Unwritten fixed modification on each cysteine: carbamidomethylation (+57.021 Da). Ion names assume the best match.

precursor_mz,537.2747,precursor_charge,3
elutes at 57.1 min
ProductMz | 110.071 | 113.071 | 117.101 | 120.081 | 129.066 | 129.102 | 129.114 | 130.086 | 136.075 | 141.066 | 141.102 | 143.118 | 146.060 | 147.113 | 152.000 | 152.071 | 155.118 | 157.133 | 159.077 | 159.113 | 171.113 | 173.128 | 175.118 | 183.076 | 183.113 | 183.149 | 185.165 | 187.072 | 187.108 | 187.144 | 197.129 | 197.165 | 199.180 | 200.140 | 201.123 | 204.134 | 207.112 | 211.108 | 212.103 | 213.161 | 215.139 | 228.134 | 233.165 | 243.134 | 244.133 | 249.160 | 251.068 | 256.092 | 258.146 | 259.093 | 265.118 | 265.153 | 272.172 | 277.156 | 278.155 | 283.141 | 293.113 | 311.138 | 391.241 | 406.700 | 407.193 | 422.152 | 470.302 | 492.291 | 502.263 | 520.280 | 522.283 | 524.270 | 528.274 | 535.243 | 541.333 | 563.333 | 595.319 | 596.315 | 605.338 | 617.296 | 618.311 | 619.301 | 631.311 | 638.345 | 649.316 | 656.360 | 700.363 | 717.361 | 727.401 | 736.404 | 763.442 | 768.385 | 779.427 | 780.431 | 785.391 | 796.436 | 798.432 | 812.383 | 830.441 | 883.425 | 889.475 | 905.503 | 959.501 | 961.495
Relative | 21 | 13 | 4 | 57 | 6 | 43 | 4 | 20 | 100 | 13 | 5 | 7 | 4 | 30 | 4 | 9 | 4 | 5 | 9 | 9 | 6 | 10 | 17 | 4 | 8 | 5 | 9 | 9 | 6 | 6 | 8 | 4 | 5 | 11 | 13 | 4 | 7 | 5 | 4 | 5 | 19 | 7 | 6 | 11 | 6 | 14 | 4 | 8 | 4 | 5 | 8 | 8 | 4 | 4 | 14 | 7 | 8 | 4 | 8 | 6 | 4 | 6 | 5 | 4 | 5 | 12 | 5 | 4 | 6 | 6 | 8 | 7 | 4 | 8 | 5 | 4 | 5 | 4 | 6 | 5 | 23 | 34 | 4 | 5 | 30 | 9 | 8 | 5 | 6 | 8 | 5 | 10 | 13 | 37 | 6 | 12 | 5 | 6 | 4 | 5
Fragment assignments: 129.102 is y1-H2O | 130.086 is y1-NH3 | 136.075 is Imm-Y | 147.113 is y1 | 278.155 is y2 | 391.241 is y3 | 406.700 is y6++ | 470.302 is b4 | 502.263 is y4-H2O | 520.280 is y4 | 535.243 is y9++ | 541.333 is b5 | 631.311 is y5-H2O | 638.345 is b6-H2O | 649.316 is y5 | 656.360 is b6 | 727.401 is b7 | 780.431 is b8-H2O | 798.432 is b8 | 812.383 is y6 | 883.425 is y7 | 961.495 is b9
Top hit: KLLDADAAYEELMK (secure, 99%)
Chemical formula: C71H116N16O24S
Calculated monoisotopic mass: 1608.8069 Da
Precursor mass error: -2.9 ppm
Bonds covered: 10 of 13

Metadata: The study's record names Homo sapiens and Mus musculus. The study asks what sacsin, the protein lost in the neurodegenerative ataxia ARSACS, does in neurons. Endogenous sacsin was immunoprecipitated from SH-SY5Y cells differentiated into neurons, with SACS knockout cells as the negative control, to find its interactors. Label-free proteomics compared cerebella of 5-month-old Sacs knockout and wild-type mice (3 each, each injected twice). Experimental condition: strain: C57BL/6; material: cerebellum; genotype: wild type; extract: whole tissue lysate (8 M urea); method: Orbitrap Exploris 480. Digested with trypsin. The peptide ions were fragmented by HCD.